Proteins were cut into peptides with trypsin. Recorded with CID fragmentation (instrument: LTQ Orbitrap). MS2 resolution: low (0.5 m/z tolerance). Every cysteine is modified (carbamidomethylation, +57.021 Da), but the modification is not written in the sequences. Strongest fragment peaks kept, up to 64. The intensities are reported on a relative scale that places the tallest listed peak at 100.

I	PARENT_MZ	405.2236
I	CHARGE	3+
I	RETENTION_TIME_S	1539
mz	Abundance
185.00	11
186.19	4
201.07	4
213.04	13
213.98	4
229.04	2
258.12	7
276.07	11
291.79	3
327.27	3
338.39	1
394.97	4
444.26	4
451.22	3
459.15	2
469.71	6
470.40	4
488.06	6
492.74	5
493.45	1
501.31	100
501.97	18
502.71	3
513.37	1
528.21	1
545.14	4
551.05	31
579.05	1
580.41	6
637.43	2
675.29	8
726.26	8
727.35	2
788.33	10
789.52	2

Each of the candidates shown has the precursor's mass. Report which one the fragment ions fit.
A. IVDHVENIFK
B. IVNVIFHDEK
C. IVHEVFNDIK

Select B (IVNVIFHDEK). b and y ions matched to peaks: 3 for A, 12 for B and 3 for C.

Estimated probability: 99%
Peak assignments: 185.00 is a2; 213.04 is b2; 258.12 is y2-H2O; 276.07 is y2; 327.27 is b3; 444.26 is y7(2+); 469.71 is b8(2+); 501.31 is y8(2+); 528.21 is y4; 551.05 is y9(2+); 675.29 is y5; 788.33 is y6; 789.52 is y6 isotope